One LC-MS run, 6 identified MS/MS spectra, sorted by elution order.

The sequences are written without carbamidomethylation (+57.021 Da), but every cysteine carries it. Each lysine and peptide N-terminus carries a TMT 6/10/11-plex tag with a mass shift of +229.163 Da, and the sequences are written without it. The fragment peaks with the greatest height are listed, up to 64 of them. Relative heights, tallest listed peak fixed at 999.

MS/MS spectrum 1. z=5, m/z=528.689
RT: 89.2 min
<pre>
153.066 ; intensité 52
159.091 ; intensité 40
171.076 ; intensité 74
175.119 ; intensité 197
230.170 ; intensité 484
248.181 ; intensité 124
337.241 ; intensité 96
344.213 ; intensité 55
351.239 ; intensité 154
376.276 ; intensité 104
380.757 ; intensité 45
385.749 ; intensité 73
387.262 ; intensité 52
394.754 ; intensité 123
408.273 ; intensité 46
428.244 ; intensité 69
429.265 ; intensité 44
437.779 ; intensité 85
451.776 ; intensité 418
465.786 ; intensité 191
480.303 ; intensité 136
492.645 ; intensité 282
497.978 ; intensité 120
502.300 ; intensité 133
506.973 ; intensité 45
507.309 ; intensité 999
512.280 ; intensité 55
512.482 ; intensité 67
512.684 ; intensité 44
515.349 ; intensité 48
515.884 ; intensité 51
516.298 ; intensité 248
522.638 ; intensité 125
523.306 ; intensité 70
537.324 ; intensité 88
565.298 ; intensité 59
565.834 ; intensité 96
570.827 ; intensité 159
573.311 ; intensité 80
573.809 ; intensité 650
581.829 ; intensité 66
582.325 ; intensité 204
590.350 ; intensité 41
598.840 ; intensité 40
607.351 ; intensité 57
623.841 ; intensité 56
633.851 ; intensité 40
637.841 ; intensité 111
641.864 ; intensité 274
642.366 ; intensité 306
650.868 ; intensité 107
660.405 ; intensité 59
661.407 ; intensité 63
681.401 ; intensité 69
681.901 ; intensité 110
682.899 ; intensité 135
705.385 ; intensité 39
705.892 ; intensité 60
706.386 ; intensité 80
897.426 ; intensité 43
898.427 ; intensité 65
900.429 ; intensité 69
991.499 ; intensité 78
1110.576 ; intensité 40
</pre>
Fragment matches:
imm(W): 159.091
y1: 175.119
tag ion: 230.170
b1: 344.213
b2 2+: 351.239
b3-H2O 2+: 385.749
y4 2+: 387.262
b3 2+: 394.754
b4 2+: 451.776
y5 2+: 480.303
y2-NH3: 515.349
b5 2+: 516.298
y6 2+: 537.324
b6-NH3 2+: 565.298
y7 2+: 565.834
b6 2+: 573.809
b7 2+: 637.841
Peptide candidates:
  NKSNEDQSM[Oxidation]GNWQIKR with an M+1 precursor (confidence 90%)
Species: Homo sapiens; Order not shown by the fragments: S8-M9, Q13-K15

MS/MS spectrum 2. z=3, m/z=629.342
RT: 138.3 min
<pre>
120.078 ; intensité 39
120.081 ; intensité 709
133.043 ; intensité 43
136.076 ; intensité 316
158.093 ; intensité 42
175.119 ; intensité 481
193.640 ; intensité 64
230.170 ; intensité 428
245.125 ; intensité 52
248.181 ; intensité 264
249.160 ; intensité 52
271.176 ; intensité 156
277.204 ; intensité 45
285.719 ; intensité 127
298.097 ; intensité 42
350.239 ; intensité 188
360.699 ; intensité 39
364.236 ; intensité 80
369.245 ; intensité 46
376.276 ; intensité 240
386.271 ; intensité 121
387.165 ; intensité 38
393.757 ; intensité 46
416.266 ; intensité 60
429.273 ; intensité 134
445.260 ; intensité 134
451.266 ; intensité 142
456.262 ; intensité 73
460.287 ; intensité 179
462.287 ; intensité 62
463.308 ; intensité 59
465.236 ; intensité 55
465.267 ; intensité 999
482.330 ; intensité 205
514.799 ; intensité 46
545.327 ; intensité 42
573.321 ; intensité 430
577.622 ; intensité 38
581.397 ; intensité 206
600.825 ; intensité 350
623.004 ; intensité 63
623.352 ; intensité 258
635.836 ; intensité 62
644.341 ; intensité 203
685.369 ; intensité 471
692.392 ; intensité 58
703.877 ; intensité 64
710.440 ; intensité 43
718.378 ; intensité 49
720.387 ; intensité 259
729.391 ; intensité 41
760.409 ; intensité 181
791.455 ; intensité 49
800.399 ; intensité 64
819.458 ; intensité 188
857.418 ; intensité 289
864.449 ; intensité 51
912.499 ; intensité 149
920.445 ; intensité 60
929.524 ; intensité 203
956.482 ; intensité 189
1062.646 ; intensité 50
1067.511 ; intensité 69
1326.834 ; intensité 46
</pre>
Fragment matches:
imm(F): 120.081
imm(Y): 136.076
y1-NH3: 158.093
y1: 175.119
b1 2+: 193.640
tag ion: 230.170
y2-NH3: 271.176
b4 2+: 364.236
b1: 386.271
y3: 451.266
b6-H2O 2+: 456.262
b6 2+: 465.267
b2-NH3: 482.330
b7 2+: 514.799
b3-NH3: 581.397
b9 2+: 600.825
prec-H2O 3+: 623.004
b10 2+: 644.341
y5: 685.369
b4-NH3: 710.440
y6: 800.399
y7: 857.418
b6-NH3: 912.499
b6: 929.524
y8: 956.482
Peptide candidates:
  RIVESDVGDSFYIR with an M+1 precursor (confidence 99%)
Species: Homo sapiens; Order not shown by the fragments: I2-E4, S5-D6, Y12-I13

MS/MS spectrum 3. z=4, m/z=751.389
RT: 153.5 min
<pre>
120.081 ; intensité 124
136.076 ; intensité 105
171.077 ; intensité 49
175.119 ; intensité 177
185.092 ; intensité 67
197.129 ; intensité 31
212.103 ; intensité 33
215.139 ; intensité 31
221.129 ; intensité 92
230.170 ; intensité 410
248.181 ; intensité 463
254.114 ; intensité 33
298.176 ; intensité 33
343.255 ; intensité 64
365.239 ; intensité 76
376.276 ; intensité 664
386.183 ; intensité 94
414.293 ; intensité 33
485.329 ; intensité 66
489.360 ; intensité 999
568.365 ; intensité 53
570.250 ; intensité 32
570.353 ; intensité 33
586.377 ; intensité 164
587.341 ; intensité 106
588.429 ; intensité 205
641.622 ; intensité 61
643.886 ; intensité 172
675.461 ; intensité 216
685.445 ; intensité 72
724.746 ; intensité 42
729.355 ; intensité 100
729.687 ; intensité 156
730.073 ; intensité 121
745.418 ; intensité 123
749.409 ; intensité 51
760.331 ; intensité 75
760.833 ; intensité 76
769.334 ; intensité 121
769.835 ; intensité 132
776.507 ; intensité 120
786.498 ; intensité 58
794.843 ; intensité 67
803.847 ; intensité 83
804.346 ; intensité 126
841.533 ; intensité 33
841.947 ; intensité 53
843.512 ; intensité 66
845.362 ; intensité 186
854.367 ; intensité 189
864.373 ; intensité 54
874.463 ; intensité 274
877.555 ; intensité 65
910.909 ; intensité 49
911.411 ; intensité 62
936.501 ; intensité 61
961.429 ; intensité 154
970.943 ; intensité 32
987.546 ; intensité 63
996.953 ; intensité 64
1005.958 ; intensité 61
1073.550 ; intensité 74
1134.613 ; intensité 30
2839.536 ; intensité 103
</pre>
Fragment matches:
imm(F): 120.081
internal TL-H2O: 197.129
internal TL: 215.139
tag ion: 230.170
y1: 376.276
y2: 489.360
y3: 588.429
y4: 675.461
b11-H2O 2+: 760.331
b11-H2O 2+ M+1: 760.833
b11 2+: 769.334
b11 2+ M+1: 769.835
y5: 776.507
b12-H2O 2+: 803.847
b12-H2O 2+ M+1: 804.346
b13-H2O 2+: 854.367
y6: 877.555
b14-H2O 2+: 910.909
b14-H2O 2+ M+1: 911.411
b15-H2O 2+: 961.429
b16-H2O 2+: 996.953
b16 2+: 1005.958
b7: 1073.550
Peptide candidates:
  TFHETLDCCGSSTLTALTTSVLK with an M+2 precursor (confidence 90%)
Species: Homo sapiens; Order not shown by the fragments: T1-D7, C8-S11, S12-A16

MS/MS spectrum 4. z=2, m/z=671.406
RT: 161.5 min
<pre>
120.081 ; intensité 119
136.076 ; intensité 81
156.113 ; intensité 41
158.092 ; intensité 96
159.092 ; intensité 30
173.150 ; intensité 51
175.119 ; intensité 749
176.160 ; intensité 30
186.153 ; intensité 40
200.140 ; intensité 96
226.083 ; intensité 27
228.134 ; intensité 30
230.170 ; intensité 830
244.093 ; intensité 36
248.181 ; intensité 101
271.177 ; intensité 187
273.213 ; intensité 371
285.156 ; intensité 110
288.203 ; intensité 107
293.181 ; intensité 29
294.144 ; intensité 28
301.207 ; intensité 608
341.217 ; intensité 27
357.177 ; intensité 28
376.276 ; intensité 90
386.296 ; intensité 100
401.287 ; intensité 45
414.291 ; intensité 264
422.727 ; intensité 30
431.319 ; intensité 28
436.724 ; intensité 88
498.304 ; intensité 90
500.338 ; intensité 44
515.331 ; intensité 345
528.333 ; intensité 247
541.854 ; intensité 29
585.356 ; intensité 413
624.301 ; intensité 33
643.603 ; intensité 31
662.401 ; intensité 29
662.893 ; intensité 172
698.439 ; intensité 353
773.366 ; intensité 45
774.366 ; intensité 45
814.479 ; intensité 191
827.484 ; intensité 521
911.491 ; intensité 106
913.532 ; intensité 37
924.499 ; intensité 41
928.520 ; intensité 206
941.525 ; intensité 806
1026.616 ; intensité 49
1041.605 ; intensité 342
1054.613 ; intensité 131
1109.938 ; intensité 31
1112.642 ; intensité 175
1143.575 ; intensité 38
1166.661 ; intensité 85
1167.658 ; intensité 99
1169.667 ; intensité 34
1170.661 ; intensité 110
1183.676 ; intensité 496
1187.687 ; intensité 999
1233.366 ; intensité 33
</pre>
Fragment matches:
y1-NH3: 158.092
y1: 175.119
internal LN-CO: 200.140
internal EN-H2O: 226.083
internal LN: 228.134
tag ion: 230.170
internal EN: 244.093
y2-NH3: 271.177
a1: 273.213
internal LNG: 285.156
y2: 288.203
b1: 301.207
internal NIL: 341.217
internal LEN: 357.177
a2: 386.296
y3: 401.287
b2: 414.291
y4-NH3: 498.304
a3: 500.338
y4: 515.331
b3: 528.333
b4: 585.356
prec-H2O 2+: 662.401
prec-NH3 2+: 662.893
b5: 698.439
y7: 814.479
b6: 827.484
y8-NH3: 911.491
a7: 913.532
b7-NH3: 924.499
y8: 928.520
b7: 941.525
a8: 1026.616
y9: 1041.605
b8: 1054.613
Peptide candidates:
  ALNGLENILR (confidence 99%)
Order not shown by the fragments: none

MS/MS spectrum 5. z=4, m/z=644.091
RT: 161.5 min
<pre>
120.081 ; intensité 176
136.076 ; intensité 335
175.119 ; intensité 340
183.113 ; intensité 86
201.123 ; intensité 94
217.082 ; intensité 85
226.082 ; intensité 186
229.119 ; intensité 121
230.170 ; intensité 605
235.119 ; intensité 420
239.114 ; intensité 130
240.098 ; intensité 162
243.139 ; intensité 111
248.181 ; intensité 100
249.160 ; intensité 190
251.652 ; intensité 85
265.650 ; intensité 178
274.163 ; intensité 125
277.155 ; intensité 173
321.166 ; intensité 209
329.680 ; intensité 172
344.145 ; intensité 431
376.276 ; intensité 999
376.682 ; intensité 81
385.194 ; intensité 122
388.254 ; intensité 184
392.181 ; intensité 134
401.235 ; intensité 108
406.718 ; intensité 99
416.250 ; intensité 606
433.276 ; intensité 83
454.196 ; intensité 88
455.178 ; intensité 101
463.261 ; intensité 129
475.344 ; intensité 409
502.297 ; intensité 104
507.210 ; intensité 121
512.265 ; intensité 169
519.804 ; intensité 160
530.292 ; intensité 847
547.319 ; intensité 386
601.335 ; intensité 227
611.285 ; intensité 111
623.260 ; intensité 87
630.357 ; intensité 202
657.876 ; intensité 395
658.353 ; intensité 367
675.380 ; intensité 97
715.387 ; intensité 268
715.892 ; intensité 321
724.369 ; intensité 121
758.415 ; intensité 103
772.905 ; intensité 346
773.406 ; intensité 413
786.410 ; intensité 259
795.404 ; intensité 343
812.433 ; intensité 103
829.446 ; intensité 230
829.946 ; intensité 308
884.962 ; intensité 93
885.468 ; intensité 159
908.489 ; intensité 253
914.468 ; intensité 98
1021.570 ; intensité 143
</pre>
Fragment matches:
imm(Y): 136.076
y1: 175.119
internal LD-CO: 201.123
internal LD: 229.119
tag ion: 230.170
internal LY-CO: 249.160
internal LY: 277.155
internal LDD: 344.145
a1: 388.254
internal DLY: 392.181
y6 2+: 406.718
b1: 416.250
internal CHR: 454.196
y7 2+: 463.261
a2: 502.297
internal DDLY: 507.210
y8 2+: 519.804
b2: 530.292
y9 2+: 601.335
y4-NH3: 611.285
a3: 630.357
y10 2+: 657.876
b3: 658.353
y11 2+: 715.387
y11 2+ M+1: 715.892
y5-NH3: 724.369
a4: 758.415
y12 2+: 772.905
y12 2+ M+1: 773.406
b4: 786.410
y6-NH3: 795.404
y6: 812.433
y13 2+: 829.446
y13 2+ M+1: 829.946
y14-NH3 2+: 884.962
y14-NH3 2+ M+1: 885.468
y7-NH3: 908.489
b5: 914.468
y8-NH3: 1021.570
Peptide candidates:
  WNQQQLDDLYLIAICHRR with an M+2 precursor (confidence 99%)
Species: Homo sapiens; Order not shown by the fragments: A13-R17

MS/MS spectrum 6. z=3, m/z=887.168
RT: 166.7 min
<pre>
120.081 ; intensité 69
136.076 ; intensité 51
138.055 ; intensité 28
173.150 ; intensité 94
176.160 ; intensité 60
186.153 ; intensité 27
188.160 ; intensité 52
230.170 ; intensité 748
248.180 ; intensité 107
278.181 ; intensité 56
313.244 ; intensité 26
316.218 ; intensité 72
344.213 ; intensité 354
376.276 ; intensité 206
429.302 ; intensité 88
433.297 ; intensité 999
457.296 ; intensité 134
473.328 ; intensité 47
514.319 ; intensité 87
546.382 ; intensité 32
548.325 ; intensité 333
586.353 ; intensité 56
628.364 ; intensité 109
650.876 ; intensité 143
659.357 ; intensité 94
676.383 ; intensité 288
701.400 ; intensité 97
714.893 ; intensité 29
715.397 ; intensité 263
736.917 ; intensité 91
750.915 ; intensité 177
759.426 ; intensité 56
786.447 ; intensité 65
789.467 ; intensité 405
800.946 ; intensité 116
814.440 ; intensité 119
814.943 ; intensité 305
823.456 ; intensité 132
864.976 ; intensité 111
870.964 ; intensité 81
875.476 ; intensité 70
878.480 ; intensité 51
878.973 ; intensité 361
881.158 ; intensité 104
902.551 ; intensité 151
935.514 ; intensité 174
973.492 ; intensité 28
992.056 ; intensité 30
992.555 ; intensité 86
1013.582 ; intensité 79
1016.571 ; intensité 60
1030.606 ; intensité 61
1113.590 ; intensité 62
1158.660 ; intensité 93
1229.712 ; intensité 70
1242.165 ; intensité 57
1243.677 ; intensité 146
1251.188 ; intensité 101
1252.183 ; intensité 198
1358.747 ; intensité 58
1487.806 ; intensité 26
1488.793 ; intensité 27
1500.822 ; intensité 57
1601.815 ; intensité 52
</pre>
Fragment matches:
tag ion: 230.170
a1: 316.218
b1: 344.213
y1: 376.276
a2: 429.302
y2: 433.297
b2: 457.296
b3: 514.319
y3: 548.325
b6 2+: 586.353
b4: 628.364
b7 2+: 650.876
y4-NH3: 659.357
y4: 676.383
b8 2+: 715.397
b9 2+: 750.915
a5: 786.447
y5: 789.467
b5: 814.440
b10 2+: 814.943
b11 2+: 878.973
prec-NH3 3+: 881.158
y6: 902.551
b12 2+: 935.514
b13 2+: 992.056
b13 2+ M+1: 992.555
y7-NH3: 1013.582
y7: 1030.606
b15 2+: 1113.590
y8: 1158.660
y9: 1229.712
y10: 1358.747
b9: 1500.822
Peptide candidates:
  NLGNWKEEAQQLLQN[Deamidated]GK with an M+1 precursor (confidence 90%)
Species: Homo sapiens; Order not shown by the fragments: none

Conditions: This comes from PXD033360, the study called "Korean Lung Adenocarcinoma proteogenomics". The sample comes from Homo sapiens. Enzymatic digestion was performed using trypsin. The instrument was Q Exactive, and the fragmentation method was HCD.